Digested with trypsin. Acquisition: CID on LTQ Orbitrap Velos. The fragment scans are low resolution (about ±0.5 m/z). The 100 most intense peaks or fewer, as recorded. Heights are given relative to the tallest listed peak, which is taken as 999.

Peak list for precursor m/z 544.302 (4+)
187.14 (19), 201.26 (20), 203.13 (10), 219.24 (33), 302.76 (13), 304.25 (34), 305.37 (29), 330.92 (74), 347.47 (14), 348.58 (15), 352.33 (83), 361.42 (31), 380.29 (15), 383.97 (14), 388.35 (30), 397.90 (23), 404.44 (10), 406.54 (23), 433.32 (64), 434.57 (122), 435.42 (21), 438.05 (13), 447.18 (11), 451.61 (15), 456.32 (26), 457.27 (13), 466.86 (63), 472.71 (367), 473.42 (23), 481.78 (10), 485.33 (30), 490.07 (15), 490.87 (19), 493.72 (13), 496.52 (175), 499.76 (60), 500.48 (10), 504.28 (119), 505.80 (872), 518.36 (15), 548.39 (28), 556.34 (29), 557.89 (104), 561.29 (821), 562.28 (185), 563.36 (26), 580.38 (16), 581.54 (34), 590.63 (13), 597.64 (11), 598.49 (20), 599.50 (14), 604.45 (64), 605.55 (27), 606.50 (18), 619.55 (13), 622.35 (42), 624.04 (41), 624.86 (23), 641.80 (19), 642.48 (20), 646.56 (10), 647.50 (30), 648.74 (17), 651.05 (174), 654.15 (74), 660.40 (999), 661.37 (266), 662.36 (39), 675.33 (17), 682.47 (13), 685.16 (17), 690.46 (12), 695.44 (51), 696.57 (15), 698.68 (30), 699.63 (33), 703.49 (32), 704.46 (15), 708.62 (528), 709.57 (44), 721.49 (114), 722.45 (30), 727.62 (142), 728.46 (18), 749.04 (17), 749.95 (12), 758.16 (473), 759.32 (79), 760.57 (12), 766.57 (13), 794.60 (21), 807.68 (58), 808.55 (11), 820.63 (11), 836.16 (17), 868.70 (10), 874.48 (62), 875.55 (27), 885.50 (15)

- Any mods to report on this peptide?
  Modified: yes (an iTRAQ 8-plex tag on the N-terminus and an iTRAQ 8-plex tag on K6).

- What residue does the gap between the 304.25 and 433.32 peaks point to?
  gap=129.07; residue=glutamate (E); residue mass=129.04

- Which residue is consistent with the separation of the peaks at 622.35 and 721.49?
  They sit 99.14 apart, and that matches valine (V) (residue mass 99.07).

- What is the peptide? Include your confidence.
  1. [iTRAQ8plex]-TESVFK[iTRAQ8plex]DVVGAEER: 0.99

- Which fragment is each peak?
  304.25: y2 | 433.32: y3 | 504.28: y4 | 561.29: y5 | 660.40: y6 | 874.48: y8 | 727.62: y10++ | 622.35: b3 | 721.49: b4 | 651.05: b6++ | 708.62: b7++ | 758.16: b8++ | 807.68: b9++ | 604.45: b3-H2O | 703.49: b4-H2O | 562.28: y5 iso1 | 605.55: b3-H2O iso1 | 661.37: y6 iso1 | 704.46: b4-H2O iso1 | 722.45: b4 iso1 | 875.55: y8 iso1

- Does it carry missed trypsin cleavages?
  The enzyme failed to cut after K6, giving a count of 1.

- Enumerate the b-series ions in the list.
  b3, b4, b6, b7, b8 and b9.

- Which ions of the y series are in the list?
  y2, y3, y4, y5, y6, y8 and y10.